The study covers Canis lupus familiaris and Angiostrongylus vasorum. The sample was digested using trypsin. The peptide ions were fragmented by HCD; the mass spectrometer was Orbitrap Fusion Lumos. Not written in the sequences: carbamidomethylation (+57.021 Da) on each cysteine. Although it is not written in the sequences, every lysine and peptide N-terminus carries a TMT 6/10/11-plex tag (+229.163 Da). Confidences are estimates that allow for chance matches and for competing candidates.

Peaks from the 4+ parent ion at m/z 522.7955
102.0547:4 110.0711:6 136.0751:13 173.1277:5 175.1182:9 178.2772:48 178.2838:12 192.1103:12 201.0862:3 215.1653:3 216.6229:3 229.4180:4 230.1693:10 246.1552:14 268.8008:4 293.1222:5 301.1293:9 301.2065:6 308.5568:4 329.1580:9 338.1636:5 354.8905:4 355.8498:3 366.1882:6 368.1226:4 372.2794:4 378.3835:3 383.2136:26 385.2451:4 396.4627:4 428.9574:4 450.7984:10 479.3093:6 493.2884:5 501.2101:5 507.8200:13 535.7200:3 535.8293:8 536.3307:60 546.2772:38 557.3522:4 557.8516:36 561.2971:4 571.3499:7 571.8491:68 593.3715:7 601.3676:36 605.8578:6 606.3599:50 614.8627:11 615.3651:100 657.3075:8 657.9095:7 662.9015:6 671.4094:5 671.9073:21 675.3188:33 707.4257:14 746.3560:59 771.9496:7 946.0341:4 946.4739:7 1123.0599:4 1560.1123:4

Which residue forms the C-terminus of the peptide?
Arginine, R.

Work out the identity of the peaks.
175.1182: y1 +R
246.1552: y2 +A
383.2136: y3 +H
192.1103: y3++
546.2772: y4 +Y
675.3188: y5 +E
338.1636: y5++
746.3560: y6 +A
946.4739: y8 +SL
301.2065: b1 +A
450.7984: b4++ +LKE
479.3093: b5++ +G
507.8200: b6++ +G
536.3307: b7++ +G
571.8491: b8++ +A
615.3651: b9++ +S
671.9073: b10++ +L
707.4257: b11++ +A
771.9496: b12++ +E
366.1882: y3-NH3
657.3075: y5-H2O
329.1580: y5-H2O++
606.3599: b9-H2O++
662.9015: b10-H2O++
201.0862: int. AE
301.1293: int. YH
501.2101: int. AEYH
102.0547: Imm-E
110.0711: Imm-H
136.0751: Imm-Y
230.1693: tag ion

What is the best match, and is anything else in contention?
ALKEGGGASLAEYHAR
ID confidence: confident, 99%
Alternatives: none

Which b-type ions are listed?
b1, b4, b5, b6, b7, b8, b9, b10, b11 and b12.

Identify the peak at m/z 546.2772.
The annotation at m/z 546.2772 is y4, which stands for the last 4 residues (YHAR), charge 1+.

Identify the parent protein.
Apolipoprotein A-I (APOA1, P02648, Canis lupus), residues 203 to 218.